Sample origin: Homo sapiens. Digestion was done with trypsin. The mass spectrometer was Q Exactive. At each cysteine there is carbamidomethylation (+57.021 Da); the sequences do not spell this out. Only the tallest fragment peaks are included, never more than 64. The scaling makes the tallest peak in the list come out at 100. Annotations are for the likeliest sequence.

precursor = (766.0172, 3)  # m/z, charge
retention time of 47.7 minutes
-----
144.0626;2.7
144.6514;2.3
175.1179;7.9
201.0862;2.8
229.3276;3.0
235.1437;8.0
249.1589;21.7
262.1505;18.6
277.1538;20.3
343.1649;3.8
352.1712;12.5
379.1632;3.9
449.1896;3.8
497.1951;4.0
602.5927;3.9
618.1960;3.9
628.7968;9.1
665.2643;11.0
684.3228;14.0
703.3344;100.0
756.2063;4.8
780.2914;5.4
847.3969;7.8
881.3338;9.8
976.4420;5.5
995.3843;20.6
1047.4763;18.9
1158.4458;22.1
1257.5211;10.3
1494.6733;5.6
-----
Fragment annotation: y1 = 175.1179, y2 = 262.1505, y7 = 703.3344, y7²⁺ = 352.1712, b6 = 847.3969, b7 = 976.4420, b8 = 1047.4763, y7-H2O²⁺ = 343.1649, internal EA = 201.0862, internal TYN = 379.1632
Candidate: K(+14.02)YTYNYEAESSSGVPGTADSR
ID confidence: very low, 35%
Not ruled out: another sequence or form (medium, 65%)
Observed mass: 2295.030 Da